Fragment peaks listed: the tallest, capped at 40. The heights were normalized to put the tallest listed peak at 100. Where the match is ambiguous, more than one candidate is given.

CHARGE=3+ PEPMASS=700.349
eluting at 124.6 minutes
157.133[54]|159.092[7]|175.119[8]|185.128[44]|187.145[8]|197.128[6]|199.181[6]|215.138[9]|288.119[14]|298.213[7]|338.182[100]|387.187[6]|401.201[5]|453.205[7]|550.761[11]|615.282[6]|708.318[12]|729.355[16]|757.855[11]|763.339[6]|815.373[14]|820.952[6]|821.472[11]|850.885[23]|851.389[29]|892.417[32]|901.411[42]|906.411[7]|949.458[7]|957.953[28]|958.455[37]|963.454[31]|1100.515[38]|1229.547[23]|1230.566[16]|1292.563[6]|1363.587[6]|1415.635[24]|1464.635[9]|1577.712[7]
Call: ALLTADVWEHAYYIDYR - 0.99
PTMs: none | Monoisotopic mass: 2098.0160 Da | Bond coverage: 14 of 16 | Neutral mass: 2098.025 Da
Ions assigned: y2 (338.182); a2 (157.133); b2 (185.128); y14++ (901.411); y8 (1100.515); y15++ isotope (958.455); y6 (892.417); y7 (963.454); y13++ isotope (851.389); y15++ (957.953); y10 (1415.635); y13++ (850.885); y9 (1229.547); y5 (729.355); y12++ (815.373); internal TAD (288.119); y10++ (708.318); y11++ (757.855); y8++ (550.761); internal LT (215.138); internal LT-CO (187.145); y1 (175.119); imm. W (159.092); b3 (298.213); y3 (453.205); internal TADV (387.187); internal LT-H2O (197.128); y9++ (615.282); internal LTAD (401.201)

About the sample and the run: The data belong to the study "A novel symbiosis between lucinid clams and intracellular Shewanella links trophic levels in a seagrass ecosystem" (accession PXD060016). Sample details: organism: Loripes orbiculatus with symbionts (Candidatus Thiodiazotropha taylori, Shewanella sp.); material: gill tissue; setting: intertidal seagrass sediment. Digestion: trypsin. Acquisition details: instrument Q Exactive HF, fragmentation HCD.